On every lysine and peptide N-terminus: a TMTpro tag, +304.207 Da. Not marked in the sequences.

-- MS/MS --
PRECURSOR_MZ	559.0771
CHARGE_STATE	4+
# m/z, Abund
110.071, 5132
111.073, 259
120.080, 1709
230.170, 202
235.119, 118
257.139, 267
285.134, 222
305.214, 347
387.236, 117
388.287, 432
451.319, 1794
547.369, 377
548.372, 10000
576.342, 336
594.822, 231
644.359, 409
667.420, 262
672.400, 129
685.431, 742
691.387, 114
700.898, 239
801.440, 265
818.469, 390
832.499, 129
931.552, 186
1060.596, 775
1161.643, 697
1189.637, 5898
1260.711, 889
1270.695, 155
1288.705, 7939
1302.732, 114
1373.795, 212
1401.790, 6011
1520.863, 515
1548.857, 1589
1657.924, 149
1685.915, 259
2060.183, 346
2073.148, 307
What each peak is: y1 451.319, y2 548.372, y3 685.431, y4 832.499, y8 1302.732, b2 576.342, b4 818.469, b5 931.552, b6 1060.596, b7 1189.637, b8 1288.705, b9 1401.790, b10 1548.857, b11 1685.915, y3-H2O 667.420, b3-NH3 672.400, b4-NH3 801.440, b8-H2O 1270.695, a7 1161.643, a8 1260.711, a9 1373.795, a10 1520.863, a11 1657.924, internal-HP 235.119, internal-FH-CO 257.139, internal-FH 285.134, immonium H 110.071, immonium F 120.080, whole tag 305.214, immonium H+i 111.073
Best hit: RDLEIEEVLFHPK [99%]
Theoretical neutral mass: 2232.2763 Da; Precursor mass error: +1.3 ppm; Bonds covered: 10 of 12; Observed mass: 2232.279 Da

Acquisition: Biological source: Mus musculus. The peptides result from digestion with trypsin. The peptides were measured on Orbitrap Fusion Lumos.